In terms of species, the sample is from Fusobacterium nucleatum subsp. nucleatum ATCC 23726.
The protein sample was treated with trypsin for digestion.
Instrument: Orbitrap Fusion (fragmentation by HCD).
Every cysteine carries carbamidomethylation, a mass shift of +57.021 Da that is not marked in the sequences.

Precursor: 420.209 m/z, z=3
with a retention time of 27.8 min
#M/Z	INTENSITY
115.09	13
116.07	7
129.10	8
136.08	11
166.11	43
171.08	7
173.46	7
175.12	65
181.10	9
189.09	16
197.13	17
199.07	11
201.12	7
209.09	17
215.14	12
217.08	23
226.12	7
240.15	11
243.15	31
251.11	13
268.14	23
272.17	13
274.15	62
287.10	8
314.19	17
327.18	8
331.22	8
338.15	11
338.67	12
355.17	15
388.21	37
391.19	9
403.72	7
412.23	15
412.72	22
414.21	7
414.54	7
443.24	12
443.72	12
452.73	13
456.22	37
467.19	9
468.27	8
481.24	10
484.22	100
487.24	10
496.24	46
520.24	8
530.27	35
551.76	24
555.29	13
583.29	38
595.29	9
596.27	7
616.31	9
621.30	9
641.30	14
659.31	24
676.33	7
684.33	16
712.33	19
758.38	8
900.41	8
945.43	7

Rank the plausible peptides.
(pyro)-QRSEVESERR [99%]

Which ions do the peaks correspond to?
* 484.22 = b4
* 175.12 = y1
* 274.15 = y4++
* 496.24 = y8++
* 166.11 = y2++
* 583.29 = b5
* 388.21 = y6++
* 456.22 = a4
* 530.27 = y4-NH3
* 659.31 = y5-NH3
* 217.08 = int(SE)
* 268.14 = b2
* 712.33 = b6
* 314.19 = y2-NH3
* 189.09 = int(SE-CO)
* 684.33 = a6
* 355.17 = b3
* 452.73 = y7++
* 555.29 = a5
* 251.11 = b2-NH3
* 443.24 = y3-NH3
* 338.67 = y5++
* 443.72 = y7-H2O++
* 199.07 = int(SE-H2O)
* 338.15 = b3-NH3
* 240.15 = a2
* 487.24 = y8-H2O++
* 467.19 = b4-NH3
* 327.18 = a3
* 758.38 = y6-NH3
* 331.22 = y2
* 676.33 = y5
* 414.54 = precursor-H2O+++ 13C
* 414.21 = precursor-H2O+++

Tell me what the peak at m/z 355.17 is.
At m/z 355.17 the ion is b3, which denotes the first 3 residues (QRS), charge 1+.

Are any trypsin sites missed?
The number of missed sites is 2: after R2 and R9.